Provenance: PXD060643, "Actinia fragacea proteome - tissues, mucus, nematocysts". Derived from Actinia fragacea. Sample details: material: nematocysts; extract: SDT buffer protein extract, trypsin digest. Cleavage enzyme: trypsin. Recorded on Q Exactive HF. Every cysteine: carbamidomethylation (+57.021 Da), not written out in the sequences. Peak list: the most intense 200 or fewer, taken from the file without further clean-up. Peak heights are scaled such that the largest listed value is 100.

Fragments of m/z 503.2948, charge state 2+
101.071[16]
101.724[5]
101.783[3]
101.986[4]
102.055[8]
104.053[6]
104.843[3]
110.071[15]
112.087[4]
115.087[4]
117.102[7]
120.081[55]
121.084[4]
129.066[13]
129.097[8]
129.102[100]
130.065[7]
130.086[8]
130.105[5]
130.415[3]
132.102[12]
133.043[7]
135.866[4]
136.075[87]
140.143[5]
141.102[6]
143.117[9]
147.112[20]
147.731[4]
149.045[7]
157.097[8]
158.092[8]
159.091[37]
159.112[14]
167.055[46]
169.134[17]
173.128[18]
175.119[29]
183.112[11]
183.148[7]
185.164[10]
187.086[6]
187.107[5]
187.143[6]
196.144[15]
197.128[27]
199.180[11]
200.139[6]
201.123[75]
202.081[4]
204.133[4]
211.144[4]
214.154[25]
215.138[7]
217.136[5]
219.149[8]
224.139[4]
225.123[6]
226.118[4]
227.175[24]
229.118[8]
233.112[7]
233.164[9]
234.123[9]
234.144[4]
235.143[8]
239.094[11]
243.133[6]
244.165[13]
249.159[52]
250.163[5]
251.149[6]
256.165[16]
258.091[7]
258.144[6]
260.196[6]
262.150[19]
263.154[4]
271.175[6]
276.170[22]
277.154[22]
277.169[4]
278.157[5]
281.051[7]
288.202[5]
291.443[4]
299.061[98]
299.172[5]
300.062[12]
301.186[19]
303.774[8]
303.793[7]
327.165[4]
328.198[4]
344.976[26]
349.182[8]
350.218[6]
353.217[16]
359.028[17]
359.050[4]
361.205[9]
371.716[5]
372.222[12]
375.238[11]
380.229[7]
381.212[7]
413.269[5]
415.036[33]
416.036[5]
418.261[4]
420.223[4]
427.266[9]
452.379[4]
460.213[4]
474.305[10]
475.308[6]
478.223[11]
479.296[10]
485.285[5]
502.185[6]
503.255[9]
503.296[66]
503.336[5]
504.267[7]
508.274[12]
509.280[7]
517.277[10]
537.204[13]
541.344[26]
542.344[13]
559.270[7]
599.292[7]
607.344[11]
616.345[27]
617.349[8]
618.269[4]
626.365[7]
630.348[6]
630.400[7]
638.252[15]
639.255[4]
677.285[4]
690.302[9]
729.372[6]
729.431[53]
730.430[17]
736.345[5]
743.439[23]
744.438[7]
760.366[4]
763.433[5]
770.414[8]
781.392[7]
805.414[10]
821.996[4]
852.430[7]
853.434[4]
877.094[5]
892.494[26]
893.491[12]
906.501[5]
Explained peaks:
y1+ +K 147.112
y2+ +P 244.165
y3+ +G 301.186
y4+ +A 372.222
y6+ +IM 616.345
y7+ +L 729.431
y8+ +Y 892.494
b2+ +IY 277.154
y1-H2O+ 129.102
y1-NH3+ 130.086
a2+ 249.159
p++ 503.296
int(AGP) 226.118
imm. M 104.053
imm. Y 136.075
y1-H2O+ iso1 130.105
a2+ iso1 250.163
b2+ iso1 278.157
y6+ iso1 617.349
y7+ iso1 730.430
y8+ iso1 893.491
Call: IYLIMAGPK, firm
Formula: C48H80N10O11S | Mass error: +2.2 ppm | Explained intensity: 28% | Bonds covered: 7 of 8 | Source protein: Ran-binding protein 3-like isoform X1 (LOC116290936, A0A6P8HMP9) | Location: 414-422 | Order not fixed by the main ion series: I4-M5